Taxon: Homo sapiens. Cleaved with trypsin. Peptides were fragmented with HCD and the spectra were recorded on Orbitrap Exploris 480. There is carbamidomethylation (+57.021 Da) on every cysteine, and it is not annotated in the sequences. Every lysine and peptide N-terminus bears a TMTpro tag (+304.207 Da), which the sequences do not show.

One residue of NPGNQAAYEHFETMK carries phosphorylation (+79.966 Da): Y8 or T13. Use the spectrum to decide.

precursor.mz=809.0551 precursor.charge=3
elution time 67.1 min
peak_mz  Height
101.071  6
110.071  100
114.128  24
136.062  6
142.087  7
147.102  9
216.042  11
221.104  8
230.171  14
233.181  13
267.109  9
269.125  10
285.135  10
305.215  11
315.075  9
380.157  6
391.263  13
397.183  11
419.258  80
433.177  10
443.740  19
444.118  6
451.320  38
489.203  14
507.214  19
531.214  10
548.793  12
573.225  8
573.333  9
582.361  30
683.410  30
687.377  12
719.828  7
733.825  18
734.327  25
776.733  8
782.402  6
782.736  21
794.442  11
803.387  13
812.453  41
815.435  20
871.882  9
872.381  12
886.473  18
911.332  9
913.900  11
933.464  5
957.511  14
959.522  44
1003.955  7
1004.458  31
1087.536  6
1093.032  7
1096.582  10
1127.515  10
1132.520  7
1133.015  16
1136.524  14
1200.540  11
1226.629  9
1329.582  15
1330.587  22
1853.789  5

The residue carrying it is Y8: NPGNQAAY[+79.9663]EHFETMK. The ions y3 at 683.410, y4 at 812.453 and y5 at 959.522 fit Y8 and not T13.

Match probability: 0.99
Fragment matches: 451.320 -> y1, 582.361 -> y2, 683.410 -> y3, 812.453 -> y4, 959.522 -> y5, 1096.582 -> y6, 548.793 -> y6²⁺, 1003.955 -> y14²⁺, 419.258 -> b1, 573.333 -> b3, 687.377 -> b4, 815.435 -> b5, 886.473 -> b6, 957.511 -> b7, 1200.540 -> b8, 1329.582 -> b9, 733.825 -> b10²⁺, 871.882 -> b12²⁺, 794.442 -> y4-H2O, 391.263 -> a1, 803.387 -> parent-NH3³⁺, 267.109 -> int(EH), 269.125 -> int(PGN), 285.135 -> int(HF), 315.075 -> int(AY[+79.9663]), 397.183 -> int(PGNQ), 444.118 -> int(AY[+79.9663]E), 101.071 -> imm(Q), 110.071 -> imm(H), 216.042 -> imm(Y(ph)), 305.215 -> whole tag, 734.327 -> b10²⁺ 13C, 872.381 -> b12²⁺ 13C, 1330.587 -> b9 13C